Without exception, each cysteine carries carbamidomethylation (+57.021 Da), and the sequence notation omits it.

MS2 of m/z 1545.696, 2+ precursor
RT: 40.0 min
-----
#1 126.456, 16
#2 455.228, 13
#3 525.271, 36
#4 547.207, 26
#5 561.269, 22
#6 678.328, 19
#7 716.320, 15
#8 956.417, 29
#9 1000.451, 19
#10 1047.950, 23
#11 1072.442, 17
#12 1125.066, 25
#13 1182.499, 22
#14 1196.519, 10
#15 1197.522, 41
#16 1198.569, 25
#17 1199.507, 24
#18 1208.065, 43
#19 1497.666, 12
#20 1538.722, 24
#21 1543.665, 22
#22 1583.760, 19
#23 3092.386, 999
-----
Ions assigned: 1196.519 (y11), 1497.666 (y14), 956.417 (b8), 1199.507 (b10), 455.228 (y4-NH3), 547.207 (b5-H2O), 1182.499 (b10-NH3)
Best match: GEQSYIFMDQPPSLETAPCPPDASPAER
Confidence in the match: 60%
Neutral mass: 3089.377 Da

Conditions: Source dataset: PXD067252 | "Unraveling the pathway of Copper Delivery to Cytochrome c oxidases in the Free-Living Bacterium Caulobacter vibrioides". Organism of origin: Caulobacter vibrioides NA1000. Experimental condition: strain: NA1000; material: whole cells. The peptides come from proteins digested with trypsin. The peptides were measured on timsTOF Pro.